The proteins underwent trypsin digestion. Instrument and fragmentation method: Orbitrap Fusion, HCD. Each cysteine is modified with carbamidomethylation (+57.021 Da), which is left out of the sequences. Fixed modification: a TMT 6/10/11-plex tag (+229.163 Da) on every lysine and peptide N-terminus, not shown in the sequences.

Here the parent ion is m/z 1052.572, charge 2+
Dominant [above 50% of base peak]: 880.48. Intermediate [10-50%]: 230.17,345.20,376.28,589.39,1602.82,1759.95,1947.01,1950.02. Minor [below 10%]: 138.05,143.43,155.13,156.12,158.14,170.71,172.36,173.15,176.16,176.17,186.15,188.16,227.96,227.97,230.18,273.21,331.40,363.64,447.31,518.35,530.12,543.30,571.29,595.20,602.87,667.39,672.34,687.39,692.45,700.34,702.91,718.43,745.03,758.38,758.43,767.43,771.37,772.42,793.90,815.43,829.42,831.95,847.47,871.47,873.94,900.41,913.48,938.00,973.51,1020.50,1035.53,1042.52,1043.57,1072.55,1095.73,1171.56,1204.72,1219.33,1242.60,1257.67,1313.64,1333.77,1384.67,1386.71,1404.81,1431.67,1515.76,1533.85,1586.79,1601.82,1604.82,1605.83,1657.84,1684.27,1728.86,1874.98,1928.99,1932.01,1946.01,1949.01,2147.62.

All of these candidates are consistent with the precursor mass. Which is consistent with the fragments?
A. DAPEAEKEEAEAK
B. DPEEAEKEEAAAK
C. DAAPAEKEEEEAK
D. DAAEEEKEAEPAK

Option B, DPEEAEKEEAAAK.

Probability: 99%
Fragment matches: [(376.28, "y1"), (447.31, "y2"), (518.35, "y3"), (589.39, "y4"), (718.43, "y5"), (847.47, "y6"), (1204.72, "y7"), (602.87, "y7++"), (1333.77, "y8"), (667.39, "y8++"), (1404.81, "y9"), (702.91, "y9++"), (1533.85, "y10"), (767.43, "y10++"), (831.95, "y11++"), (1759.95, "y12"), (880.48, "y12++"), (345.20, "b1"), (571.29, "b3"), (700.34, "b4"), (771.37, "b5"), (900.41, "b6"), (1257.67, "b7"), (1386.71, "b8"), (1515.76, "b9"), (758.38, "b9++"), (1586.79, "b10"), (793.90, "b10++"), (1657.84, "b11"), (829.42, "b11++"), (1728.86, "b12"), (758.43, "y10-H2O++"), (871.47, "y12-H2O++"), (543.30, "a3"), (672.34, "a4"), (1043.57, "parent-H2O++"), (687.39, "EAEK internal"), (913.48, "PEEAEK internal"), (230.17, "tag ion")]